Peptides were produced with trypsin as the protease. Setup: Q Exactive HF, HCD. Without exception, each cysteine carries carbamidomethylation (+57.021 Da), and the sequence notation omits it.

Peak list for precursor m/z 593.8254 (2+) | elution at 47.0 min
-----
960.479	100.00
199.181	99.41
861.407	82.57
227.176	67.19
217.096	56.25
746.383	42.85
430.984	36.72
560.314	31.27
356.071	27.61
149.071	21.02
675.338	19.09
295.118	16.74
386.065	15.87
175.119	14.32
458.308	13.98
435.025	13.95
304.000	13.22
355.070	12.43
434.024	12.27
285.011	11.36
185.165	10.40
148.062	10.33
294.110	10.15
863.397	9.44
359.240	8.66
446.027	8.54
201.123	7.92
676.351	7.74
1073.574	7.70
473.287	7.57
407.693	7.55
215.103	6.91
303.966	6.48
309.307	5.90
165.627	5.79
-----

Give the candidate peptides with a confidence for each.
ILVDADSGLQR
Posterior probability: 0.99

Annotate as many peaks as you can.
175.119 y1+, 473.287 y4+, 560.314 y5+, 675.338 y6+, 746.383 y7+, 861.407 y8+, 960.479 y9+, 1073.574 y10+, 227.176 b2+, 199.181 a2+, 215.103 int(VD)

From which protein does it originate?
Constitutive coactivator of PPAR-gamma-like protein 2 (fam120c, E9QJ40), residues 60 to 70.

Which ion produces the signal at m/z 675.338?
m/z 675.338 is identified as y6+, representing the last 6 residues (DSGLQR), charge 1+.

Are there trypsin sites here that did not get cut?
None.